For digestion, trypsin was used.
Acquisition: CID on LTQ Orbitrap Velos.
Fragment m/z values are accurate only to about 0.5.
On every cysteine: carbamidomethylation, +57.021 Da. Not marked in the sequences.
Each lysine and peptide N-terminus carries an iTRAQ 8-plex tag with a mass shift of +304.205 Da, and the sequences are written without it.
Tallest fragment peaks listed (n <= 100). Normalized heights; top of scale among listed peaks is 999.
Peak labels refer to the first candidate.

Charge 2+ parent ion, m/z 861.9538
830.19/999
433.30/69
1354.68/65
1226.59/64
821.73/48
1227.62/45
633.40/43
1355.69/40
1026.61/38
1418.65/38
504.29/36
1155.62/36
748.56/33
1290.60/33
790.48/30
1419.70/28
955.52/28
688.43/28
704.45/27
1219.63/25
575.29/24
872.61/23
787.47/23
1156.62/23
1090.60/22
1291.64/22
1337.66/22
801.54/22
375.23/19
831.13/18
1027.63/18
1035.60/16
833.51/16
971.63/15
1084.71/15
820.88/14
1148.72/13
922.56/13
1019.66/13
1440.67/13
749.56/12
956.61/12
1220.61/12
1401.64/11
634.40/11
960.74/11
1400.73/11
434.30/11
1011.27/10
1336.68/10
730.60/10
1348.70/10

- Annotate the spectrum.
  {"y3 +AER": 375.23, "y5 +AE": 575.29, "y6 +L": 688.43, "y7 +L": 801.54, "y8 +A": 872.61, "y10 +AM[Oxidation]": 1090.60, "y12 +AE": 1290.60, "b1 +Q": 433.30, "b3 +AE": 633.40, "b4 +A": 704.45, "b7 +M[Oxidation]AL": 1035.60, "b10 +LAE": 1348.70, "b1 iso1": 434.30, "b3 iso1": 634.40, "y12 iso1": 1291.64}

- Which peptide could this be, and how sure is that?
  QAEAM[Oxidation]ALLAEAER
How sure: confident

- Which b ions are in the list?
  b1, b3, b4, b7 and b10.